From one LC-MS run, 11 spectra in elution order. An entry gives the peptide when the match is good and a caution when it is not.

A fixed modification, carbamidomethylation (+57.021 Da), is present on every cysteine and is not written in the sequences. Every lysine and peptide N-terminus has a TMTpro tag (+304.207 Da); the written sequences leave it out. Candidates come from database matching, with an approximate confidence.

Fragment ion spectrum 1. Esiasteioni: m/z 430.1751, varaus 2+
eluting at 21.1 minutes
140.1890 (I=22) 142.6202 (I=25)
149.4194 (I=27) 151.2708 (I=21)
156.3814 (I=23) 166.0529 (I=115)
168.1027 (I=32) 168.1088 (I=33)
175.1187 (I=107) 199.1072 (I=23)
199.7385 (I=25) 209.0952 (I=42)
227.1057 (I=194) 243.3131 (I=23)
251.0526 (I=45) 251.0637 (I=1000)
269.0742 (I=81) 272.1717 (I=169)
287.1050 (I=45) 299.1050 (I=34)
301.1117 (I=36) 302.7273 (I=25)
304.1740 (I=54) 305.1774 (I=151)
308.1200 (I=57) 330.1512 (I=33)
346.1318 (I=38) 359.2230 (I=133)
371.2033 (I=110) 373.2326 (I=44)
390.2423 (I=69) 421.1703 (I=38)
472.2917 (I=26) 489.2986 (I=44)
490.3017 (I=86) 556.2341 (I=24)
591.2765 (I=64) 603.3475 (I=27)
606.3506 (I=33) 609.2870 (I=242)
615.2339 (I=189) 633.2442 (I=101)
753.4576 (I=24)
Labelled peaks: none made
Hits: no peptide assigned

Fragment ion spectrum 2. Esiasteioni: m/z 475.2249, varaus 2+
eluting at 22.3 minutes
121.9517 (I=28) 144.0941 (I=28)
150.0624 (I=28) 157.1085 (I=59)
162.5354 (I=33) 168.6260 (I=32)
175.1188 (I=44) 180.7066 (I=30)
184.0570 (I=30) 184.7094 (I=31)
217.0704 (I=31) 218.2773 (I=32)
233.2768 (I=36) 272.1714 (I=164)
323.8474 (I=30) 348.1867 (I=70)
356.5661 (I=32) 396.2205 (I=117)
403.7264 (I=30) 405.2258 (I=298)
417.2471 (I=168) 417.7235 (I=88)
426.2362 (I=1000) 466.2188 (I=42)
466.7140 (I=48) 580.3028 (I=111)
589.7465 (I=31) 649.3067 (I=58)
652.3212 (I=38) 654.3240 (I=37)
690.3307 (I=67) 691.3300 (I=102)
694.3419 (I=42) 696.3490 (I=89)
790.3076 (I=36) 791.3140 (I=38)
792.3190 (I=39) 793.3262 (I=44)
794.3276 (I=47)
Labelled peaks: none made
Hits: unknown

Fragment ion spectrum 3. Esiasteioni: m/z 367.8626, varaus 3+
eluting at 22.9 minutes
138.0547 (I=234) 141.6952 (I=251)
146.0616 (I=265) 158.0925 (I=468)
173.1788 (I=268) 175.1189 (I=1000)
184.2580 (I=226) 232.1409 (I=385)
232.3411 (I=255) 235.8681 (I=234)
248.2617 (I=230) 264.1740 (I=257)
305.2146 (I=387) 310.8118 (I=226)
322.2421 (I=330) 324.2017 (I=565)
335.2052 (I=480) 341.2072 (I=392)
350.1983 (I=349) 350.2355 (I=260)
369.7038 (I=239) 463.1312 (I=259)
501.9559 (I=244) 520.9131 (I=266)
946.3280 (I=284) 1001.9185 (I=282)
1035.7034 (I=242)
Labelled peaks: none made
Hits: no peptide assigned

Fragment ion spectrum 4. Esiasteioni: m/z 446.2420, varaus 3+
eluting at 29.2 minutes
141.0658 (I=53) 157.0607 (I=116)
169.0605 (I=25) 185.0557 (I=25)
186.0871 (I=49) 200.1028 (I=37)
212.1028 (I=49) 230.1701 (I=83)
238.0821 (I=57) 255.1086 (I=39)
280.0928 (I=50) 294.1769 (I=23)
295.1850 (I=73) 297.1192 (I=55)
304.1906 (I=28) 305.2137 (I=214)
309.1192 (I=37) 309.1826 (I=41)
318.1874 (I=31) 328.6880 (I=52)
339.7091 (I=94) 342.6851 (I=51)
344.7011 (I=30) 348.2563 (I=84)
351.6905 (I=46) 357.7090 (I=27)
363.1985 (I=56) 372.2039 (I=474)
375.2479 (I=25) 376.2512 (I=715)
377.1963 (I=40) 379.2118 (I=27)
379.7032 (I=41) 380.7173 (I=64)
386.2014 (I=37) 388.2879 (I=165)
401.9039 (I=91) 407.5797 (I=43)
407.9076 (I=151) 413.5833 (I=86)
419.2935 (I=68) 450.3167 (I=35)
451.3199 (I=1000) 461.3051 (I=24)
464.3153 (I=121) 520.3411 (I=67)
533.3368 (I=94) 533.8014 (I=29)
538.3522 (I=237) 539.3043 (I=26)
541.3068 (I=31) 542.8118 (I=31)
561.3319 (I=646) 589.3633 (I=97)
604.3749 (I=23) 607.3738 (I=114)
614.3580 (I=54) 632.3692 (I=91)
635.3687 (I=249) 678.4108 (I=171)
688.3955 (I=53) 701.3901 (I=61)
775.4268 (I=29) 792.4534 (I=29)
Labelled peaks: 451.3199 y1 | 538.3522 y2 | 376.2512 b1 | 561.3319 b3 | 632.3692 b4 | 520.3411 y2-H2O | 607.3738 y3-H3PO4 | 304.1906 y3-H3PO4++ | 678.4108 y4-H3PO4 | 339.7091 y4-H3PO4++ | 792.4534 y5-H3PO4 | 614.3580 b4-H2O | 701.3901 b5-H3PO4 | 348.2563 a1 | 419.2935 a2 | 533.3368 a3 | 604.3749 a4 | 413.5833 p-H3PO4+++ | 186.0871 int AN | 305.2137 tag ion
Hits:
  AANAS[+79.9663]SK: 95%

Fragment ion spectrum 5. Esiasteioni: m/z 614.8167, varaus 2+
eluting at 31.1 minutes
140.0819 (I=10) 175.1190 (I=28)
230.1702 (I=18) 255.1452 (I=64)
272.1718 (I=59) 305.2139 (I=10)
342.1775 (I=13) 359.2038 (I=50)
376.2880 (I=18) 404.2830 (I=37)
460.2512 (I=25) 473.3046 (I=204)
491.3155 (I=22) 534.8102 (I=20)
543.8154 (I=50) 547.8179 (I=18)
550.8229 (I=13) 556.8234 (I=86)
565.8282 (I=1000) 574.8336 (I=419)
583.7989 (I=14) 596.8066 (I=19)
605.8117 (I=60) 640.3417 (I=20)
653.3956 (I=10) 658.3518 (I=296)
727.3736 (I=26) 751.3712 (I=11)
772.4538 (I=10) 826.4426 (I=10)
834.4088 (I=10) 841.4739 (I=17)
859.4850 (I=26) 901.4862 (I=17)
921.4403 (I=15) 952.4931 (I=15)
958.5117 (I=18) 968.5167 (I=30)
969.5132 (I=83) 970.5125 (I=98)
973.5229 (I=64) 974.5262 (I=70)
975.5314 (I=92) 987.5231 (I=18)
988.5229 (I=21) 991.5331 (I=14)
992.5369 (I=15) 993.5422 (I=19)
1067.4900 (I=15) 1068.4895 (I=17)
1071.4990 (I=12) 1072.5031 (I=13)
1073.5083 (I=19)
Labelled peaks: 175.1190 y1 | 272.1718 y2 | 359.2038 y3 | 460.2512 y4 | 658.3518 y6 | 404.2830 b1 | 255.1452 y2-NH3 | 342.1775 y3-NH3 | 727.3736 y7-H3PO4 | 473.3046 b2-H3PO4 | 751.3712 b4-H2O | 772.4538 b5-H3PO4 | 859.4850 b6-H3PO4 | 376.2880 a1 | 640.3417 a3 | 565.8282 p-H3PO4++ | 605.8117 p-H2O++ | 305.2139 tag ion
Hits:
  VS[+79.9663]PTTSPR: 90%

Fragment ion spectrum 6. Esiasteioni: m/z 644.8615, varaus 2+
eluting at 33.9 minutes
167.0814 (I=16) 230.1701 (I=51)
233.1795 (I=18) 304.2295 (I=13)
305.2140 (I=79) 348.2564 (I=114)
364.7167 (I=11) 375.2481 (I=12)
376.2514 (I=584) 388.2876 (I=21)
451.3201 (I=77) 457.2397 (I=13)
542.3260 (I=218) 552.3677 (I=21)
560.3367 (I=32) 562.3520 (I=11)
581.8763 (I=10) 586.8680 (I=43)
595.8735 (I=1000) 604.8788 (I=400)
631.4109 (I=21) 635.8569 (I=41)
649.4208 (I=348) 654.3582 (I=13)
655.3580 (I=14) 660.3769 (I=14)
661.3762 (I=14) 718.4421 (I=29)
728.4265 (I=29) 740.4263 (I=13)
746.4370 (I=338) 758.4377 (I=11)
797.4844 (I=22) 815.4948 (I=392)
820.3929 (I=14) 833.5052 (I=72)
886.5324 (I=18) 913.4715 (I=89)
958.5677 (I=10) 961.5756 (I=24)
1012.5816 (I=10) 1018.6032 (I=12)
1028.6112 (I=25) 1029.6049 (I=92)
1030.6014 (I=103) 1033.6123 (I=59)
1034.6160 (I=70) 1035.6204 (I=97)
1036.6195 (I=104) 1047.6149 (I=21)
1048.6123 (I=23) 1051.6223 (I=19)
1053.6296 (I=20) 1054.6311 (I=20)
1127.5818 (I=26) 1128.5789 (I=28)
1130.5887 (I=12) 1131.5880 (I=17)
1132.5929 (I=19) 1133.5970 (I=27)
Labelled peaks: none made
Hits: unidentified

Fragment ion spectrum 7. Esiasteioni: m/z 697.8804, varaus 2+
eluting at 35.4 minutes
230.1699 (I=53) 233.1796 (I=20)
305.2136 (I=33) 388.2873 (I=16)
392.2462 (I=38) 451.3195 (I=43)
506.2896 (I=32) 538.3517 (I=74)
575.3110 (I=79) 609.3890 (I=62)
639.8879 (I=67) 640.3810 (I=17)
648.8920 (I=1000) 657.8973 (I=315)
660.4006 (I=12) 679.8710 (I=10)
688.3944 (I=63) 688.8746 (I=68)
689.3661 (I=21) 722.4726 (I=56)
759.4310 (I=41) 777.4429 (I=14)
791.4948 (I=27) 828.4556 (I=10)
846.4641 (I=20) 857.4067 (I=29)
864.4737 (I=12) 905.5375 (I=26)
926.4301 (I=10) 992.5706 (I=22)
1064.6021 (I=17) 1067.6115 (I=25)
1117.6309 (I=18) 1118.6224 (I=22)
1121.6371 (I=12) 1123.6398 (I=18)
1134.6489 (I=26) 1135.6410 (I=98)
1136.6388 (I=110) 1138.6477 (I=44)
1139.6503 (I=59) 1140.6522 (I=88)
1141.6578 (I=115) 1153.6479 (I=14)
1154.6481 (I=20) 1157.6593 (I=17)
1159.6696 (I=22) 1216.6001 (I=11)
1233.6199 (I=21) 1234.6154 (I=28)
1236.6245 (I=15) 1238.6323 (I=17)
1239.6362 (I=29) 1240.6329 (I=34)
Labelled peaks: 451.3195 y1 | 538.3517 y2 | 609.3890 y3 | 722.4726 y4 | 392.2462 b1 | 506.2896 b2 | 857.4067 b5 | 791.4948 y5-H3PO4 | 905.5375 y6-H3PO4 | 575.3110 b3-H3PO4 | 688.3944 b4-H3PO4 | 759.4310 b5-H3PO4 | 846.4641 b6-H3PO4 | 926.4301 b6-H2O | 648.8920 p-H3PO4++ | 688.8746 p-H2O++ | 689.3661 p-NH3++ | 305.2136 tag ion
Hits:
  SNS[+79.9663]LASK: 99%

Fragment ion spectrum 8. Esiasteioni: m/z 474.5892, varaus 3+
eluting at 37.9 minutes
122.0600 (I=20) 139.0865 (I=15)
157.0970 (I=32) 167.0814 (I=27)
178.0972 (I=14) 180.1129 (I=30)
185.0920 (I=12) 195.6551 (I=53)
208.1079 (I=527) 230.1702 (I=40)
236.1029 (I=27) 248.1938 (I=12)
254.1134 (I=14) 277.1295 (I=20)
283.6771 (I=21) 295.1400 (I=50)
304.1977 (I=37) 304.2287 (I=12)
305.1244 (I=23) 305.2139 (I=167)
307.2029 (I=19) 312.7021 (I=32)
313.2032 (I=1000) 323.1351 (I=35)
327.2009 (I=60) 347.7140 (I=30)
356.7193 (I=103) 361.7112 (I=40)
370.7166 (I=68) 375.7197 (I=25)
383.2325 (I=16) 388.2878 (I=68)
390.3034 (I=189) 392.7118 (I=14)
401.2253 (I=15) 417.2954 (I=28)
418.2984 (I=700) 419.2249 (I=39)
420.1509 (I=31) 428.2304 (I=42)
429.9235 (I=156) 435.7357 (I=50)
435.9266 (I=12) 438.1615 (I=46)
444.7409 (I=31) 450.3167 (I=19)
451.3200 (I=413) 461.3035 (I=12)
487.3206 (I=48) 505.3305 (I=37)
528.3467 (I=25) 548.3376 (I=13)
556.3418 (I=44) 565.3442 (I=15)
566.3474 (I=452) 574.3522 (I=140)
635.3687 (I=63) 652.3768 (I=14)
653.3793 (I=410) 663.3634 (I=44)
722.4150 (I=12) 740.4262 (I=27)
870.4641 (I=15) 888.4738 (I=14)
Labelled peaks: 451.3200 y1 | 566.3474 y2 | 283.6771 y2++ | 653.3793 y3 | 375.7197 y4++ | 418.2984 b1 | 505.3305 b2 | 548.3376 y2-H2O | 635.3687 y3-H2O | 487.3206 b2-H2O | 574.3522 b3-H3PO4 | 390.3034 a1 | 157.0970 int PS-CO | 167.0814 int PS-H2O | 185.0920 int PS | 305.2139 tag ion
Hits:
  ISS[+79.9663]PSDK: 95%

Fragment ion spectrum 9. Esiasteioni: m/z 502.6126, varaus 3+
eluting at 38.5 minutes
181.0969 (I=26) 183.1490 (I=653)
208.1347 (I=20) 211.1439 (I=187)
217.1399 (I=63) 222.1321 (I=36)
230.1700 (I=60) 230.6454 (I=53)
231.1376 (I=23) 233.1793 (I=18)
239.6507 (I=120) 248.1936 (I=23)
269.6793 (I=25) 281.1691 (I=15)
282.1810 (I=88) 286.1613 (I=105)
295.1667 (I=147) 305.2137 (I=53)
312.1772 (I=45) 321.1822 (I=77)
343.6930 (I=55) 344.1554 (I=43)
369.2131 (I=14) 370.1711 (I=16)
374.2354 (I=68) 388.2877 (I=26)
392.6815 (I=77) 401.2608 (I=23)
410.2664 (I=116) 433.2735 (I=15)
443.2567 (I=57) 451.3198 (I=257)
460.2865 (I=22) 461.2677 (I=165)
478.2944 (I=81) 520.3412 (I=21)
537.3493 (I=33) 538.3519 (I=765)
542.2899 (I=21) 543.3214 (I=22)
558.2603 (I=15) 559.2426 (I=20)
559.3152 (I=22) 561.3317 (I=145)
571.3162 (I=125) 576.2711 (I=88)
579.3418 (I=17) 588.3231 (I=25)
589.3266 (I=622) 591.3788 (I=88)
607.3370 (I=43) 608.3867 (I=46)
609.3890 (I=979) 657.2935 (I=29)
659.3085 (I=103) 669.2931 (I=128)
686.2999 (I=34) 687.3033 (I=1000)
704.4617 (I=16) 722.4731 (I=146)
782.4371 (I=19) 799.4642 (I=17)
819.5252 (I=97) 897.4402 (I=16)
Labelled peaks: 451.3198 y1 | 538.3519 y2 | 269.6793 y2++ | 609.3890 y3 | 722.4731 y4 | 819.5252 y5 | 410.2664 y5++ | 559.2426 b2 | 687.3033 b3 | 897.4402 b5 | 520.3412 y2-H2O | 591.3788 y3-H2O | 704.4617 y4-H2O | 401.2608 y5-H2O++ | 461.2677 b2-H3PO4 | 589.3266 b3-H3PO4 | 669.2931 b3-H2O | 799.4642 b5-H3PO4 | 659.3085 a3 | 183.1490 int PL-CO | 211.1439 int PL | 282.1810 int PLA | 369.2131 int PLAS | 305.2137 tag ion
Hits:
  S[+79.9663]SQPLASK: 95%

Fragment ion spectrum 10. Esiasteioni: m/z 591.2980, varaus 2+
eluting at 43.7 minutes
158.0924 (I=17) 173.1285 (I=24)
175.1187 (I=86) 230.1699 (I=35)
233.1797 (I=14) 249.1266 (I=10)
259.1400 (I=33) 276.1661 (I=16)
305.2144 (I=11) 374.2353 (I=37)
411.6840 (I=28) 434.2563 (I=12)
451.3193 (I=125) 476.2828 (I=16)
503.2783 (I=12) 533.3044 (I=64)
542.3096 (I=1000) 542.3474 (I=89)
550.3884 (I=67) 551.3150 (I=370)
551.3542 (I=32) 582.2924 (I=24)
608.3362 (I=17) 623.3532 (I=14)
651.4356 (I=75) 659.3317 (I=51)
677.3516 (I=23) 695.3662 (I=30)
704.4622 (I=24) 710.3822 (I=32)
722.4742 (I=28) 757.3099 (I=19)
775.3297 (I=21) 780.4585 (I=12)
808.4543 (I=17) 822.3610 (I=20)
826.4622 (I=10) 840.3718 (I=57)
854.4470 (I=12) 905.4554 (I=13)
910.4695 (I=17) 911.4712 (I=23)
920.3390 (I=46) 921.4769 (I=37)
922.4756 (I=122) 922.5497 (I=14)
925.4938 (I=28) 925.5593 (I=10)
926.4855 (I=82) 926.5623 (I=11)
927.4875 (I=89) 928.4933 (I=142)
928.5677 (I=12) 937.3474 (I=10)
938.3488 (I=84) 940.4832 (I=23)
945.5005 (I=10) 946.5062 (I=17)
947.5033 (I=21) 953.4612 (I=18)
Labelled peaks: 175.1187 y1 | 276.1661 y2 | 476.2828 y4 | 623.3532 y5 | 710.3822 y6 | 158.0924 y1-NH3 | 259.1400 y2-NH3 | 608.3362 b3-H3PO4 | 695.3662 b4-H3PO4 | 775.3297 b4-H2O | 808.4543 b5-H3PO4 | 542.3096 p-H3PO4++ | 582.2924 p-H2O++ | 305.2144 tag ion
Hits:
  S[+79.9663]SFSITR: 98%

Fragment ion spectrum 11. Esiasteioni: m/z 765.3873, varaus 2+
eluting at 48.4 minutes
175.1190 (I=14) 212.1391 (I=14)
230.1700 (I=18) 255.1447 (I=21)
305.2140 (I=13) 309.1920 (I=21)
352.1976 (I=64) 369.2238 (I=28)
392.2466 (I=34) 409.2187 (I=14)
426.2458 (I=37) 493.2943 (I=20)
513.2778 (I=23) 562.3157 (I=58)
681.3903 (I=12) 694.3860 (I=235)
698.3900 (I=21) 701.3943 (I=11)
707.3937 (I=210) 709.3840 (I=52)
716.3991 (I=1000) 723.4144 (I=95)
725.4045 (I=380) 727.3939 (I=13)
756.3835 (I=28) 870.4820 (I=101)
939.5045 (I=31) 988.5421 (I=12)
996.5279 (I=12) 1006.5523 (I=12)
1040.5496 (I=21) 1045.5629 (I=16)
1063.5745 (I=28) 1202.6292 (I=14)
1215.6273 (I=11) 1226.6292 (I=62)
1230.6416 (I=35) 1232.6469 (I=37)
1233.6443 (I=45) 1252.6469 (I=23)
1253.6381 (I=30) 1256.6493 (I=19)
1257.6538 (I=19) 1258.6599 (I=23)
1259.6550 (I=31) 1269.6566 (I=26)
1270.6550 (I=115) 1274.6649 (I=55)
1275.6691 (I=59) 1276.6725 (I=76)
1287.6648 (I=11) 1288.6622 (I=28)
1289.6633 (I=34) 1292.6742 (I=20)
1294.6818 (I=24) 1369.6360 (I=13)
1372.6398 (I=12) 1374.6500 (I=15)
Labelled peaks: 175.1190 y1 | 369.2238 y3 | 426.2458 y4 | 513.2778 y5 | 723.4144 y7 | 870.4820 y8 | 392.2466 b1 | 493.2943 b2 | 255.1447 y2-NH3 | 352.1976 y3-NH3 | 409.2187 y4-NH3 | 939.5045 y9-H3PO4 | 1040.5496 y10-H3PO4 | 562.3157 b3-H3PO4 | 709.3840 b4-H3PO4 | 1006.5523 b7-H3PO4 | 1063.5745 b8-H3PO4 | 716.3991 p-H3PO4++ | 756.3835 p-H2O++ | 305.2140 tag ion
Hits:
  STS[+79.9663]FPLSGPPR: 99%

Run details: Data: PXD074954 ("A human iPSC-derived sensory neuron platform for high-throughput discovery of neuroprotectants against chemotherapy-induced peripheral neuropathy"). Species of origin: Homo sapiens. SDS lysis, reduction/alkylation, methanol/chloroform precipitation, Lys-C/trypsin digestion, Fe-NTA phosphopeptide enrichment, TMTpro 18plex labelling, high-pH reversed-phase fractionation into 24 fractions, LC-MS/MS on Orbitrap Ascend. Recorded for this sample: run type: fraction series; extract: Fe-NTA phosphopeptide enrichment; fraction: 22. Proteolysis was carried out with trypsin. Which instrument and fragmentation? Orbitrap Ascend and HCD.